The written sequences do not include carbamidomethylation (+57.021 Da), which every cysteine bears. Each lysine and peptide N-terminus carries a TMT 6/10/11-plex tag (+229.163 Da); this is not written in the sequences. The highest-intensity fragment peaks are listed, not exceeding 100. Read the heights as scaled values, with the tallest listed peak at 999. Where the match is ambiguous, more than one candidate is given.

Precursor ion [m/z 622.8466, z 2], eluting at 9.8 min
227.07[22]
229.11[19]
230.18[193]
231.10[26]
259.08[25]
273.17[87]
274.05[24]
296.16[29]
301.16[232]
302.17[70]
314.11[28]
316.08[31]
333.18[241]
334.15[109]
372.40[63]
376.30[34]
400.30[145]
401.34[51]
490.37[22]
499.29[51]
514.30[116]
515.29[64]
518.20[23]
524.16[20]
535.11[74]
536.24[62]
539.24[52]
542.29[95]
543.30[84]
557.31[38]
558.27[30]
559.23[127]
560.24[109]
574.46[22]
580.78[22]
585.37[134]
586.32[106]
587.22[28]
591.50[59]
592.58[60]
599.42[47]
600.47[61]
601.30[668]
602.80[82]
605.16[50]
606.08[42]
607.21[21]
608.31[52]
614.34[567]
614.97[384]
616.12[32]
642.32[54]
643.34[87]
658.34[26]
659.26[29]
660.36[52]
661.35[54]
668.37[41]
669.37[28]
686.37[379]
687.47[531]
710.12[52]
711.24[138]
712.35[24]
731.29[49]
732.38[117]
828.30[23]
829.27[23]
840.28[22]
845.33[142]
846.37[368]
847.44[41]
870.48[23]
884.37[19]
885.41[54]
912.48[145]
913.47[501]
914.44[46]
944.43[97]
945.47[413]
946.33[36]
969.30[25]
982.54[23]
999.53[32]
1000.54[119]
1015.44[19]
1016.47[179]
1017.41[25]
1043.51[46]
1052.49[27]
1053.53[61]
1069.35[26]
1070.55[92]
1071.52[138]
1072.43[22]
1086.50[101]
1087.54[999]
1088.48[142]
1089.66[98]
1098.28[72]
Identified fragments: [(333.18, "y3"), (559.23, "y5"), (660.36, "y6"), (731.29, "y7"), (845.33, "y8"), (944.43, "y9"), (301.16, "b1"), (400.30, "b2"), (514.30, "b3"), (585.37, "b4"), (686.37, "b5"), (912.48, "b7"), (999.53, "b8"), (1070.55, "b9"), (229.11, "y2-NH3"), (542.29, "y5-NH3"), (642.32, "y6-H2O"), (643.34, "y6-NH3"), (668.37, "b5-H2O"), (982.54, "b8-NH3"), (1052.49, "b9-H2O"), (1053.53, "b9-NH3"), (273.17, "a1"), (557.31, "a4"), (401.34, "b2 isotope")]
Likeliest peptide: AVNATPESAR (confident)
Chemical formula: C49[13C]4H90N15[15N]O18; Calculated monoisotopic mass: 1243.6724 Da; Error: +5.1 ppm; Matched intensity: 24%; Cleavages seen: 8 of 9; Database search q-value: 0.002; Protein's organism: Escherichia coli; Neutral mass: 1243.679 Da; Cleavage: one end was not made by the enzyme; Order not fixed by the main ion series: P6-E7

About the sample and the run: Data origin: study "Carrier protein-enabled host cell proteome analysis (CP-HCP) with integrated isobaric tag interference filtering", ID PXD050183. Sample origin: Escherichia coli. Sample details: strain: DH5-alpha; material: cell lysate digest; medium: LB broth. Enzymatic digestion was performed using trypsin. MS2 spectra: CID, acquired on Orbitrap Fusion. Fragment tolerance: 0.5 m/z.